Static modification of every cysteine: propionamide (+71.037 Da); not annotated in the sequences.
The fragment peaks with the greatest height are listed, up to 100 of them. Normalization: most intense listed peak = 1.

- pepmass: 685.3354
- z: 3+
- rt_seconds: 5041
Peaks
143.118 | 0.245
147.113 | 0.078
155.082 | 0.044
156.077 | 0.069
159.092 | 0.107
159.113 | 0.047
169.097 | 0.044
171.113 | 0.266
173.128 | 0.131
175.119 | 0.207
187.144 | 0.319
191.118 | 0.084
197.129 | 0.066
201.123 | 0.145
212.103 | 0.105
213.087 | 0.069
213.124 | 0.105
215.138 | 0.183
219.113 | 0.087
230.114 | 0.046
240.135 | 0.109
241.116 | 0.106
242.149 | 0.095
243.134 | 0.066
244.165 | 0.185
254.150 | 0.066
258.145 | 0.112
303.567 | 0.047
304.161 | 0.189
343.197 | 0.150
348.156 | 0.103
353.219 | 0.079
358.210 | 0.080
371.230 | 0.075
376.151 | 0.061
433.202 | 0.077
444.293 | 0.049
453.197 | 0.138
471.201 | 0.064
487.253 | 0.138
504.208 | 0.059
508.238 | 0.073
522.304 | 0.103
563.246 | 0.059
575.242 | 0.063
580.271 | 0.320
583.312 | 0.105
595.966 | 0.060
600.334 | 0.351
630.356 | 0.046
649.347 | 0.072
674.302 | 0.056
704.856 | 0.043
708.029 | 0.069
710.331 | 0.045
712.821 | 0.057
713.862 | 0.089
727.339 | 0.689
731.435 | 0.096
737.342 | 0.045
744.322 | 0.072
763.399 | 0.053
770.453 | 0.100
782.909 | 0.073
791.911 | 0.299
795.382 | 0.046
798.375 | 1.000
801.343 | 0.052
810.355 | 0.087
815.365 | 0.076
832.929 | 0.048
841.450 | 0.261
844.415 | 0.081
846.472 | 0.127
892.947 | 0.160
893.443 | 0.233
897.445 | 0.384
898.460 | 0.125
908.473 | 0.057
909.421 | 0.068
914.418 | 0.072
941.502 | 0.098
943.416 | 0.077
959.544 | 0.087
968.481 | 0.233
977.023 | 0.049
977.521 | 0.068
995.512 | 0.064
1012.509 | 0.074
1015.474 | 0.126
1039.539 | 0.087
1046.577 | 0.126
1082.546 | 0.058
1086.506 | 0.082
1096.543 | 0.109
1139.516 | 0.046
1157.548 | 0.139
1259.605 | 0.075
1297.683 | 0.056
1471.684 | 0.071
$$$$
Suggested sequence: TLQPE[+14.0157]PDYGAAVAFFEER
Confidence: probable
Molecular formula: C94H136N22O30 | Monoisotopic mass: 2052.9793 Da | Precursor mass error: +2.5 ppm | Intensity explained: 42% | Cleavages seen: 14 of 17 | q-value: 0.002 | Source protein: N-acyl-aliphatic-L-amino acid amidohydrolase (ACY1, F6REA4) | Species: Bos taurus | Neutral mass: 2052.984 Da | Order taken from the database: T1-L2, P4-E5, P6-D7
Explained peaks: [(175.12, "y1"), (187.14, "a2"), (197.13, "b2-18"), (215.14, "b2"), (242.15, "int AAV"), (304.16, "y2"), (343.20, "b3"), (376.15, "int PDY"), (433.20, "y3"), (453.20, "int PE[+14.0157]PD"), (504.21, "int PDYGA"), (563.25, "y4-17"), (575.24, "int PDYGAA"), (580.27, "y4"), (583.31, "b5"), (727.34, "y5"), (795.38, "b7"), (798.38, "y6"), (897.45, "y7"), (968.48, "y8"), (1015.47, "b9"), (1086.51, "b10"), (1096.54, "y10"), (1157.55, "b11"), (1259.61, "y11"), (1471.68, "y13")]

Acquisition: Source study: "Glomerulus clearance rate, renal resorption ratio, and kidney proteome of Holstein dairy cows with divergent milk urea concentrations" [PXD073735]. The sample was prepared from Bos taurus. Experimental condition: strain: German Holstein; material: kidney cortex and medulla; medium: total mixed ration, 15% crude protein. Proteolysis: trypsin. Note that the instrument was Q Exactive HF.